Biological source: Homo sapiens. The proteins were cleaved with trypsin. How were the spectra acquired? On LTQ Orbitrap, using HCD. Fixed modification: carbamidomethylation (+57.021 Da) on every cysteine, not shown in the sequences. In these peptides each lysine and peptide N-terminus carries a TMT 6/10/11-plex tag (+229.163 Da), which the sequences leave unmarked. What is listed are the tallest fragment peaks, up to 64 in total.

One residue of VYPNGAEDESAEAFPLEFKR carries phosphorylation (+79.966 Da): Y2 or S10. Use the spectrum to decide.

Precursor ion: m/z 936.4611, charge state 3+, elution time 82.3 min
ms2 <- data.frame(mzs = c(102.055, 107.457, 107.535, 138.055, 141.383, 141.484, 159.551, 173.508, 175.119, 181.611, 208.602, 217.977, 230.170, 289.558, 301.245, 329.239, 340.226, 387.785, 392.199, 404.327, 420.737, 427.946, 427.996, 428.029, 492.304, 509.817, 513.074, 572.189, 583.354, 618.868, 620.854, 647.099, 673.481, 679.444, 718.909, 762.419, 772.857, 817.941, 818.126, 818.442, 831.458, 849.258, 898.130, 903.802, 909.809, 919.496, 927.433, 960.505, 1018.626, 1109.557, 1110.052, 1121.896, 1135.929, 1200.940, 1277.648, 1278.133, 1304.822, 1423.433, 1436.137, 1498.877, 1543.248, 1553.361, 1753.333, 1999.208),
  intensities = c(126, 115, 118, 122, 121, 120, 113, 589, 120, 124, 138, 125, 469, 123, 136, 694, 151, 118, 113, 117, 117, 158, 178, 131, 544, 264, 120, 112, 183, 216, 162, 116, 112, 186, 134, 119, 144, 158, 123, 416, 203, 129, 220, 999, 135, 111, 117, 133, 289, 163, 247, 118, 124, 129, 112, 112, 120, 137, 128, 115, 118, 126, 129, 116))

S10 carries the modification: VYPNGAEDES(+79.97)AEAFPLEFKR. The signal assigned to b2 at 492.304, b6 at 831.458 and b7 at 960.505 is compatible with S10 and not with Y2.

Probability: 99%
Assigned peaks: y1 175.119, y3 679.444, y3²⁺ 340.226, y6 1018.626, y6²⁺ 509.817, y7²⁺ 583.354, y8²⁺ 618.868, y10²⁺ 718.909, b1 329.239, b2 492.304, b6 831.458, b7 960.505, y12-H3PO4²⁺ 817.941, y18-H3PO4²⁺ 1109.557, a1 301.245, p-H3PO4³⁺ 903.802, imm(E) 102.055, intact tag 230.170, y18-H3PO4²⁺ M+1 1110.052